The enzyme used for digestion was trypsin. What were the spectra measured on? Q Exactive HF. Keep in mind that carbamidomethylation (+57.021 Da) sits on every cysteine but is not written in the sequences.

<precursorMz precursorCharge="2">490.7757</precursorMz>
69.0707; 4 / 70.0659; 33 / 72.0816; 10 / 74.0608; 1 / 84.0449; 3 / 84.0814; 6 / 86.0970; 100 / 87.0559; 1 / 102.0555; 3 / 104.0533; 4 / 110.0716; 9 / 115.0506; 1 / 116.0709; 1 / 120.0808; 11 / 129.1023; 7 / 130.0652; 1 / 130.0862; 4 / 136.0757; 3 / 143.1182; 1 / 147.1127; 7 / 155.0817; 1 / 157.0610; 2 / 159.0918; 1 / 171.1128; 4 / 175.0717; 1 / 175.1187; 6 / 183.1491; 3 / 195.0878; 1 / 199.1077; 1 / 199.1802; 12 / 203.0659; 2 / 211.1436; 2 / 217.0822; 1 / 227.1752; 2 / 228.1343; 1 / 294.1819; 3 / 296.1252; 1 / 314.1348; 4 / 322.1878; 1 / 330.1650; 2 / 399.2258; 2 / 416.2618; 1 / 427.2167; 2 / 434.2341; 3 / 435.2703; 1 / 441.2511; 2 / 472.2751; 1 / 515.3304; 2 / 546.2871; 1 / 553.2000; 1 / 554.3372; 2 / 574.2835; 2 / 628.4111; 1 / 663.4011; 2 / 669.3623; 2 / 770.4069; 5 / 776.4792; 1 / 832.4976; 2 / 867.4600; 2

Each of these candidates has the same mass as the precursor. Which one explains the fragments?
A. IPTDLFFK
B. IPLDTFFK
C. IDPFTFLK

Option A, IPTDLFFK.

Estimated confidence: confident, 99%
Identified fragments:
- 86.0970: L/I immonium
- 70.0659: P immonium
- 120.0808: F immonium
- 129.1023: y1-H2O
- 147.1127: y1
- 84.0814: K-NH3 immonium
- 770.4069: y6
- 314.1348: int. PTD
- 171.1128: int. PT-CO
- 130.0862: y1-NH3
- 294.1819: y2
- 183.1491: a2
- 434.2341: y7^2
- 427.2167: b4
- 669.3623: y5
- 867.4600: y7
- 441.2511: y3
- 574.2835: int. PTDLF
- 554.3372: y4
- 330.1650: int. TDL
- 211.1436: b2
- 399.2258: a4
- 199.1077: int. PT
- 74.0608: T immonium
- 217.0822: int. TD
- 296.1252: int. PTD-H2O